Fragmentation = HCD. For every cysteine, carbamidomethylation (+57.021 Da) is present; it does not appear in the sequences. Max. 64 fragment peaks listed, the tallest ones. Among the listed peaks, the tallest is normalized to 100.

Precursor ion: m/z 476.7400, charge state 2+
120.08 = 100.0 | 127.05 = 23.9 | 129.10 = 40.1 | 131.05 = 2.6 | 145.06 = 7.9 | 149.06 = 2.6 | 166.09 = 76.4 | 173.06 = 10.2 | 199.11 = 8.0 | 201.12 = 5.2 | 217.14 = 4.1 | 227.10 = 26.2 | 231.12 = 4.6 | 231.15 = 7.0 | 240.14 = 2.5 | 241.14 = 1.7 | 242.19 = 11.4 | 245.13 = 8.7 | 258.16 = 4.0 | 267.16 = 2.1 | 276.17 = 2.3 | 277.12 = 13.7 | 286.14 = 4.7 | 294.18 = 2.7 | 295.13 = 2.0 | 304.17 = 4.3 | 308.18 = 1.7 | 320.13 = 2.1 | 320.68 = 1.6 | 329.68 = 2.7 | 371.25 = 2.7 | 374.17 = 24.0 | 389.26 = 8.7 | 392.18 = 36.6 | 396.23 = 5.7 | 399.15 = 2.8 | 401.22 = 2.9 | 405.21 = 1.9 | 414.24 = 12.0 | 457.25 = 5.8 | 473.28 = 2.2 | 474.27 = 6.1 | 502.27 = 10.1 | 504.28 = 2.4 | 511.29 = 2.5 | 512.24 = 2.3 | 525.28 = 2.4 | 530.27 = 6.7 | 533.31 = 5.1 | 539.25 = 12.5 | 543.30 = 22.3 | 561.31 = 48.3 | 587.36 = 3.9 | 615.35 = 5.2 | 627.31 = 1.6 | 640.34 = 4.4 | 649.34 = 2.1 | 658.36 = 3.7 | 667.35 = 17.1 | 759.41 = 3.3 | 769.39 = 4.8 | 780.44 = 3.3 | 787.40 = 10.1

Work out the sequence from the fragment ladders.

The uncharged mass of the precursor at m/z 476.7400 (2+) is 951.465 Da.

The y-ion series, read from the C-terminus, with a start of 19.018 (water plus a proton):
y1 166.09: +147.07 = F
y2 295.13: +129.04 = E
y3 392.18: +97.05 = P
y4 539.25: +147.07 = F
y5 667.35: +128.10 = K
y6 780.44: +113.09 = L/I
From the last y ion to the intact peptide (MH+): 172.03 = possibly D + G (order not shown)

b ladder (N-terminus first), start = proton (1.007):
b2 173.06: +172.05 = possibly D + G (order not shown)
b3 286.14: +113.08 = L/I
b4 414.24: +128.10 = K
b5 561.31: +147.07 = F
b6 658.36: +97.05 = P
b7 787.40: +129.04 = E
MH+ - H2O - last b ion: 147.06 = F

Together the steps give [172.05 Da]LKFPEF, with each open stretch written as its mass. Leu and Ile weigh the same, so both are written L.

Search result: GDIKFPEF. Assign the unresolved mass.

GD weighs 172.048, for the gap of 172.05.
Peptide mass: 951.470 Da (calculated).

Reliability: 90%
Peak labels:
| m/z | ion |
|---|---|
| 120.08 | imm(F) |
| 145.06 | a2 |
| 166.09 | y1 |
| 173.06 | b2 |
| 199.11 | b4-17(2+) |
| 217.14 | internal FP-28 |
| 227.10 | internal PE |
| 242.19 | internal IK |
| 245.13 | internal FP |
| 276.17 | internal KF |
| 277.12 | y2-18 |
| 286.14 | b3 |
| 295.13 | y2 |
| 320.68 | b6-18(2+) |
| 329.68 | b6(2+) |
| 374.17 | y3-18 |
| 389.26 | internal IKF |
| 392.18 | y3 |
| 396.23 | b4-18 |
| 414.24 | b4 |
| 502.27 | internal KFPE |
| 504.28 | internal DIKF |
| 533.31 | a5 |
| 539.25 | y4 |
| 543.30 | b5-18 |
| 561.31 | b5 |
| 649.34 | y5-18 |
| 658.36 | b6 |
| 667.35 | y5 |
| 759.41 | a7 |
| 769.39 | b7-18 |
| 780.44 | y6 |
| 787.40 | b7 |